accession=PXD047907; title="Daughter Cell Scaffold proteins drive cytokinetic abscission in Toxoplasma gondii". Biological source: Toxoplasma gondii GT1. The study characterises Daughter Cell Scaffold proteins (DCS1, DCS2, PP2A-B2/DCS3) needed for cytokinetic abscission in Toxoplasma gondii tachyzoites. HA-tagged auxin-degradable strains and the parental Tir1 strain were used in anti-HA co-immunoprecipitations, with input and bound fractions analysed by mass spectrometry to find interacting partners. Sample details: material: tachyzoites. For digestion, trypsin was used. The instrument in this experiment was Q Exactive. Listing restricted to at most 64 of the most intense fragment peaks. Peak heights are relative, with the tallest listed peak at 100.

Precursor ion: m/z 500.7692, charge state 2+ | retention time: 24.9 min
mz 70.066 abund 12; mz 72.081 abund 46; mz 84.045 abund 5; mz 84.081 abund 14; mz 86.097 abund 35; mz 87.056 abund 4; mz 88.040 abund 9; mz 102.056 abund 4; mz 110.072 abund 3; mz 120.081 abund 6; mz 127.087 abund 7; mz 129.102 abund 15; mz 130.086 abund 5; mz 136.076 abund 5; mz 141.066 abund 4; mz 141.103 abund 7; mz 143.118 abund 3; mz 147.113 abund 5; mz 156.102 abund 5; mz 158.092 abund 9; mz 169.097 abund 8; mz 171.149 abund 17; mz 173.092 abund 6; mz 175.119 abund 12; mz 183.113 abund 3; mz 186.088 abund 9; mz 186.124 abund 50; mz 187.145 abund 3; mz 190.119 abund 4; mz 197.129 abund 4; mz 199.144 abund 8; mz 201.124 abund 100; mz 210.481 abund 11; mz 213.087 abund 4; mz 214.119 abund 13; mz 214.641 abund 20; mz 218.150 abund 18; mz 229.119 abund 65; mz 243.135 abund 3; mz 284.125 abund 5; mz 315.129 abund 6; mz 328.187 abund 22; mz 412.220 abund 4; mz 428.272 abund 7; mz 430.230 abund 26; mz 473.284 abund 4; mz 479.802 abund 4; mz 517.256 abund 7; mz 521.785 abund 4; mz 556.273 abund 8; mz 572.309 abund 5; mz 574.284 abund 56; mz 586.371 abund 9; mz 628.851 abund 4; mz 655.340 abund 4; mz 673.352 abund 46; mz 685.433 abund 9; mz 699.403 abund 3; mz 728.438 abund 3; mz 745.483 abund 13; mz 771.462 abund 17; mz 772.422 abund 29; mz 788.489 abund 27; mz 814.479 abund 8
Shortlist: {"DIVVGSPDAK": 0.99}
Mods: none | Chemical formula: C43H73N11O16 | Theoretical neutral mass: 999.5237 Da | Error: +0.2 ppm | Intensity explained: 62% | Bond coverage: 6 of 9 | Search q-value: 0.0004 | Precursor neutral mass: 999.524 Da | Residues the ladder does not order: D1-I2, G5-S6, P7-D8
Assignments:
mz 70.066 abund 12 [imm(P)]; mz 72.081 abund 46 [imm(V)]; mz 84.045 abund 5 [?]; mz 84.081 abund 14 [imm(K-NH3)]; mz 86.097 abund 35 [imm(L/I)]; mz 87.056 abund 4 [?]; mz 88.040 abund 9 [a1]; mz 102.056 abund 4 [?]; mz 110.072 abund 3 [?]; mz 120.081 abund 6 [?]; mz 127.087 abund 7 [?]; mz 129.102 abund 15 [y1-H2O]; mz 130.086 abund 5 [y1-NH3]; mz 136.076 abund 5 [?]; mz 141.066 abund 4 [?]; mz 141.103 abund 7 [?]; mz 143.118 abund 3 [?]; mz 147.113 abund 5 [y1]; mz 156.102 abund 5 [?]; mz 158.092 abund 9 [?]; mz 169.097 abund 8 [?]; mz 171.149 abund 17 [int VV-CO]; mz 173.092 abund 6 [?]; mz 175.119 abund 12 [?]; mz 183.113 abund 3 [?]; mz 186.088 abund 9 [?]; mz 186.124 abund 50 [?]; mz 187.145 abund 3 [?]; mz 190.119 abund 4 [?]; mz 197.129 abund 4 [?]; mz 199.144 abund 8 [int VV]; mz 201.124 abund 100 [a2]; mz 210.481 abund 11 [?]; mz 213.087 abund 4 [int PD]; mz 214.119 abund 13 [?]; mz 214.641 abund 20 [?]; mz 218.150 abund 18 [y2]; mz 229.119 abund 65 [b2]; mz 243.135 abund 3 [?]; mz 284.125 abund 5 [int PDA]; mz 315.129 abund 6 [?]; mz 328.187 abund 22 [b3]; mz 412.220 abund 4 [y4-H2O]; mz 428.272 abund 7 [?]; mz 430.230 abund 26 [y4]; mz 473.284 abund 4 [?]; mz 479.802 abund 4 [?]; mz 517.256 abund 7 [?]; mz 521.785 abund 4 [?]; mz 556.273 abund 8 [y6-H2O]; mz 572.309 abund 5 [?]; mz 574.284 abund 56 [y6]; mz 586.371 abund 9 [?]; mz 628.851 abund 4 [?]; mz 655.340 abund 4 [y7-H2O]; mz 673.352 abund 46 [y7]; mz 685.433 abund 9 [?]; mz 699.403 abund 3 [?]; mz 728.438 abund 3 [?]; mz 745.483 abund 13 [?]; mz 771.462 abund 17 [?]; mz 772.422 abund 29 [y8]; mz 788.489 abund 27 [?]; mz 814.479 abund 8 [?]